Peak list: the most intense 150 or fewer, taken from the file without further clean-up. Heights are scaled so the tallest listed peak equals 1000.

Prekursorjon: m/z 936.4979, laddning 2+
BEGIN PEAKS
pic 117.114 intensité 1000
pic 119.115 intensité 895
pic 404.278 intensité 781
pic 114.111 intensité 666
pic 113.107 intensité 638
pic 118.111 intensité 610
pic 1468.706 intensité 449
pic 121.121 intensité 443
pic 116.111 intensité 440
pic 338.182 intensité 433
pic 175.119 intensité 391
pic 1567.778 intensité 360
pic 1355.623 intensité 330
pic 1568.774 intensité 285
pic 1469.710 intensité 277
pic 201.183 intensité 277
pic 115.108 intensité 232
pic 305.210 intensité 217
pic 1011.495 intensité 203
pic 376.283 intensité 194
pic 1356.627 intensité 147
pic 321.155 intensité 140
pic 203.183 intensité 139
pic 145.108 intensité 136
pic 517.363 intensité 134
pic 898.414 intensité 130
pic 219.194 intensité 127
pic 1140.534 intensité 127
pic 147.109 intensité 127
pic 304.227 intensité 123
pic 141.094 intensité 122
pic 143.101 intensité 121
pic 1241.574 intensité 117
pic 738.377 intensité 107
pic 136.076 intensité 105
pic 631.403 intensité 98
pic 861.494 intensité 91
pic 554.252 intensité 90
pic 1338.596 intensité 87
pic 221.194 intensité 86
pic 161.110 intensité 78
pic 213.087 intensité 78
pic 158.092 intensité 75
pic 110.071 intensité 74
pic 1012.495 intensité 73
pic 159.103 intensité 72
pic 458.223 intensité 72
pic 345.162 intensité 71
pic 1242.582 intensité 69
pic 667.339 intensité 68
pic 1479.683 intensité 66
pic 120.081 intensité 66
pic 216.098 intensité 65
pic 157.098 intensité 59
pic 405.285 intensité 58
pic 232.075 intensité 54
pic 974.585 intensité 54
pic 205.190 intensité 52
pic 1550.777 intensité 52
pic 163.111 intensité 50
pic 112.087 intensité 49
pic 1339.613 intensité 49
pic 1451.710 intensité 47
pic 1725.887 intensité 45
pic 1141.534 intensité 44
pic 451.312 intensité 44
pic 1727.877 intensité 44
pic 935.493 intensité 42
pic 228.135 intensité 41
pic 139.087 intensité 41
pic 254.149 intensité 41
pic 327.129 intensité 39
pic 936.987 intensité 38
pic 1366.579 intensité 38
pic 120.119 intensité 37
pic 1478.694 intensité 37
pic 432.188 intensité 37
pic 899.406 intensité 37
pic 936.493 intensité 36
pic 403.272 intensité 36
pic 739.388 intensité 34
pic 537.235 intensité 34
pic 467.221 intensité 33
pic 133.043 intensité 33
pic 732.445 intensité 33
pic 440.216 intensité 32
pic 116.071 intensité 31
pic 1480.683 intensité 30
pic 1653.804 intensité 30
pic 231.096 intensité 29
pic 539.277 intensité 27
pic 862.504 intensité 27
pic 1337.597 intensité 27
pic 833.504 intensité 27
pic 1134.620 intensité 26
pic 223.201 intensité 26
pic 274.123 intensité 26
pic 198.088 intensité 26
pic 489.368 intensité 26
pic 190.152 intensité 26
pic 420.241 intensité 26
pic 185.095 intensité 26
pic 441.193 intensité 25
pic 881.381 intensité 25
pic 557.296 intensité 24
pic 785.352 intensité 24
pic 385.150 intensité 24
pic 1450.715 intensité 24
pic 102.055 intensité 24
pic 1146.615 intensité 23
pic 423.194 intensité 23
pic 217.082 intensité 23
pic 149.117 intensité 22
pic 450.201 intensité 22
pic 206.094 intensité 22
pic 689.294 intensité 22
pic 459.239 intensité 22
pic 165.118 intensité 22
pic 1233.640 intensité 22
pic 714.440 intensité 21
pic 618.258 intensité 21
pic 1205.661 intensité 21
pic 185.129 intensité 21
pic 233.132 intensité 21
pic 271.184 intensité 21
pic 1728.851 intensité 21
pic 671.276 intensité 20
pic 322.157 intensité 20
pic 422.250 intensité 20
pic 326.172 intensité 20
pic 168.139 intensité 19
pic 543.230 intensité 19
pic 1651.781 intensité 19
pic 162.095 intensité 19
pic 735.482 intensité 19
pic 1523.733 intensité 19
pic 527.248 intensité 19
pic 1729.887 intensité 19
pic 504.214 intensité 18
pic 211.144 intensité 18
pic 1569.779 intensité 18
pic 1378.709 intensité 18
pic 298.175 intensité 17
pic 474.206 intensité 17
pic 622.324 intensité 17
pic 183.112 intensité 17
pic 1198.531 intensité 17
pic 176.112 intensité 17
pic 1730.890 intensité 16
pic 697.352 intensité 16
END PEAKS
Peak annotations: imm E at 102.06; imm R-NH3 at 112.09; reporter at 113.11; reporter at 114.11; reporter at 115.11; reporter at 116.11; reporter at 117.11; reporter at 118.11; reporter at 119.12; reporter at 120.12; reporter at 121.12; imm C(cam) at 133.04; imm Y at 136.08; y1-NH3 at 158.09; y1 at 175.12; internal-AL at 185.13; internal-NT-H2O at 198.09; internal-TE-H2O at 213.09; internal-NT at 216.10; internal-SE at 217.08; internal-IN at 228.14; internal-TE at 231.10; internal-C[Carbamidomethyl]A at 232.08; internal-LC[Carbamidomethyl] at 274.12; tag ion at 305.21; y2-NH3 at 321.16; y2-NH3 M+1 at 322.16; y2 at 338.18; a1 at 376.28; b1 at 404.28; b1 M+1 at 405.29; internal-C[Carbamidomethyl]ALS at 432.19; y7-NH3++ at 441.19; y3-NH3 at 450.20; internal-INTE at 458.22; y3 at 467.22; a2 at 489.37; internal-TELC[Carbamidomethyl] at 504.21; b2 at 517.36; y4-NH3 at 537.24; y4 at 554.25; b3 at 631.40; y5 at 667.34; b4-H2O at 714.44; b4 at 732.45; y6 at 738.38; a5 at 833.50; b5 at 861.49; b5 M+1 at 862.50; y7-NH3 at 881.38; y7 at 898.41; p++ at 936.49; p++ M+1 at 936.99; b6 at 974.59; y8 at 1011.50; y8 M+1 at 1012.50; b7 at 1134.62; y9 at 1140.53; y9 M+1 at 1141.53; b8 at 1205.66; y10 at 1241.57; y10 M+1 at 1242.58; y11-H2O at 1337.60; y11-NH3 at 1338.60; y11 at 1355.62; y11 M+1 at 1356.63; y12-H2O at 1450.72; y12-NH3 at 1451.71; y12 at 1468.71; y12 M+1 at 1469.71
Match: [iTRAQ8plex]-VINTELC[Carbamidomethyl]ALSEYR - 99%
Modified residues: an iTRAQ 8-plex tag on the N-terminus and carbamidomethylation on C7; Error: +2.5 ppm; Intensity explained: 73%; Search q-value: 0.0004; Protein: Large ribosomal subunit protein eL24-related N-terminal domain-containing protein (PHATRDRAFT_19152, B7FUP5); Location: 2-14

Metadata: Biological source: Phaeodactylum tricornutum. Trypsin digestion, iTRAQ 8-plex labelling, fractionation, IMAC phosphopeptide enrichment for phospho runs, LC-MS/MS on LTQ Orbitrap Velos or Velos Pro. Recorded for this sample: material: cells. Protein digestion was performed with trypsin. Acquisition instrument: LTQ Orbitrap Velos.